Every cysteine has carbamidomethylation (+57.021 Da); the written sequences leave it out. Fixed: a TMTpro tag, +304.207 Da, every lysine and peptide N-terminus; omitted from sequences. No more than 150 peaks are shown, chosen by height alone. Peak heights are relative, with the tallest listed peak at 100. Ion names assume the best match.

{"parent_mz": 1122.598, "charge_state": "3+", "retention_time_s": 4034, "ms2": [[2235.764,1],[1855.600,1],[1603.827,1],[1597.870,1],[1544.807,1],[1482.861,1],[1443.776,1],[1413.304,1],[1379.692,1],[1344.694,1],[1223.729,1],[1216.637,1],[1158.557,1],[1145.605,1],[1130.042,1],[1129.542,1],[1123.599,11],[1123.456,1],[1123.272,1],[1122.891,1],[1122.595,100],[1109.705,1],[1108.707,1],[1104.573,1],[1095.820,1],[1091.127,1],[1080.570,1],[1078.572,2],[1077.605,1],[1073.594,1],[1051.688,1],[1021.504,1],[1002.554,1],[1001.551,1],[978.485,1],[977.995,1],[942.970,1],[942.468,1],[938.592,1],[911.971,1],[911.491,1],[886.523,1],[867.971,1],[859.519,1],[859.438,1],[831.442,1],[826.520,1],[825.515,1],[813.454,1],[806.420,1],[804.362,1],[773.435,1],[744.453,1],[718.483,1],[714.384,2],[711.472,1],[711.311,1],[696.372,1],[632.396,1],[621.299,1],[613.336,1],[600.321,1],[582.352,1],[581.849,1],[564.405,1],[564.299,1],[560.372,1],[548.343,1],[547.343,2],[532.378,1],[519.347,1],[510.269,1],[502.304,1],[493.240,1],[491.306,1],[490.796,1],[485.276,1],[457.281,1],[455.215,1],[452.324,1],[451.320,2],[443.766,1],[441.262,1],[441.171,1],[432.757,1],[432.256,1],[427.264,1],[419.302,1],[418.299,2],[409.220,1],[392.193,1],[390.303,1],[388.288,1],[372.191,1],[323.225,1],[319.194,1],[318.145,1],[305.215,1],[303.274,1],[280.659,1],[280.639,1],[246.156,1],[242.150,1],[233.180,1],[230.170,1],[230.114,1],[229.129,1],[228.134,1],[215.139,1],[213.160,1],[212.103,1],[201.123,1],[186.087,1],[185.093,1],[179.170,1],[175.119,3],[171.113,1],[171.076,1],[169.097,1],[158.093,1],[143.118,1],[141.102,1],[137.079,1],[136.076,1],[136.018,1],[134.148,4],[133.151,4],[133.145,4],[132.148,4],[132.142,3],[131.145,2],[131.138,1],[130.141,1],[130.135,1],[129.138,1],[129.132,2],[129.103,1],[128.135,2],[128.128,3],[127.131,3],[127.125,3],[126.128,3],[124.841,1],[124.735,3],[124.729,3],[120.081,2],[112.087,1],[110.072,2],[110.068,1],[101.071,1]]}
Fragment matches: 451.320 y1 +K, 564.405 y2 +I, 711.472 y3 +F, 825.515 y4 +N, 938.592 y5 +I, 1051.688 y6 +L, 1108.707 y7 +G, 1223.729 y8 +N[+0.9840], 1482.861 y11 +AST, 1597.870 y12 +D, 867.971 y13++ +H, 911.491 y14++ +S, 418.299 b1 +I, 547.343 b2 +E, 773.435 b4 +PE, 886.523 b5 +L, 1001.551 b6 +D, 1145.605 b8 +GS, 1216.637 b9 +A, 1344.694 b10 +Q, 1443.776 b11 +V, 1544.807 b12 +T, 942.468 b15++ +SHD, 977.995 b16++ +A, 1021.504 b17++ +S, 1129.542 b19++ +TN[+0.9840], 390.303 a1, 519.347 a2, 1122.595 p+++, 441.171 int TSHD, 455.215 int PELD, 101.071 imm(Q), 110.072 imm(H), 120.081 imm(F), 305.215 whole tag, 126.128 reporter, 127.125 reporter, 127.131 reporter, 128.128 reporter, 128.135 reporter, 129.132 reporter, 129.138 reporter, 130.135 reporter, 130.141 reporter, 131.138 reporter, 131.145 reporter, 132.142 reporter, 132.148 reporter, 133.145 reporter, 133.151 reporter, 134.148 reporter, 419.302 b1 13C, 452.324 y1 13C, 548.343 b2 13C, 826.520 y4 13C, 942.970 b15++ 13C, 1002.554 b6 13C, 1109.705 y7 13C, 1130.042 b19++ 13C
Peptide: IEPELDGSAQVTSHDASTN[+0.9840]GLINFIK (confidence 99%)
Mods: deamidation on N19; Explained intensity: 75%; Species: Homo sapiens; Precursor neutral mass: 3364.772 Da; Residues the ladder does not order: P3-E4, G7-S8

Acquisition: Species sampled: Homo sapiens. Sample details: material: cells; health: childhood B cell precursor acute lymphoblastic leukemia; extract: soluble protein after heat treatment; fraction: 55. The proteins had been digested by trypsin. Mass spectrometer: Q Exactive HF. Fragmentation method: HCD.